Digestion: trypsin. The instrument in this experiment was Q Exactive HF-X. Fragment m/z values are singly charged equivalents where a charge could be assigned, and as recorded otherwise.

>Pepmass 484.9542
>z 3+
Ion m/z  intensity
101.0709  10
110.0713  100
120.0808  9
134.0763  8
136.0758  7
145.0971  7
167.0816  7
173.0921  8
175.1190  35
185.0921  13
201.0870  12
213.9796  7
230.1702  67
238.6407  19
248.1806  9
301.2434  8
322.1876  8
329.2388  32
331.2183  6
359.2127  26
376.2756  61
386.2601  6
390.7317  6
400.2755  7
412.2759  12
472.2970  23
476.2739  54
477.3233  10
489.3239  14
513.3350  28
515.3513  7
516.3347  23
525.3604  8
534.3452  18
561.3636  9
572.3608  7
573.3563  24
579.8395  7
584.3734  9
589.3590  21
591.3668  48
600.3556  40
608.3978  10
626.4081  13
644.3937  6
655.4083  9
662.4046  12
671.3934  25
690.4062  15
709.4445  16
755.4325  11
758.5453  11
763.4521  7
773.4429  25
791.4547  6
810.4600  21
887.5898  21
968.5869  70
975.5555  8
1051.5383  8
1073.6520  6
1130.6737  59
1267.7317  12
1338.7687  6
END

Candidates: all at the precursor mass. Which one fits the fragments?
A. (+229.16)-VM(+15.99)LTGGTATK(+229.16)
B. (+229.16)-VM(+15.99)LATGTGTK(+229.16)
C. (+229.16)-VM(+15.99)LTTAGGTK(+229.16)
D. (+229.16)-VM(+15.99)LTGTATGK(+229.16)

Candidate C.

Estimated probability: 99%
Peak labels:
tag ion: 230.1702
a(1): 301.2434
b(1): 329.2388
y(1): 376.2756
b(2)-CH4SO: 412.2759
b(2): 476.2739
y(2): 477.3233
y(3)-H2O: 516.3347
b(3)-CH4SO: 525.3604
y(3): 534.3452
a(3): 561.3636
y(4)-H2O: 573.3563
b(3): 589.3590
y(4): 591.3668
b(4)-CH4SO: 626.4081
y(5)-H2O: 644.3937
y(5): 662.4046
b(4): 690.4062
y(6): 763.4521
b(5)-H2O: 773.4429
b(5): 791.4547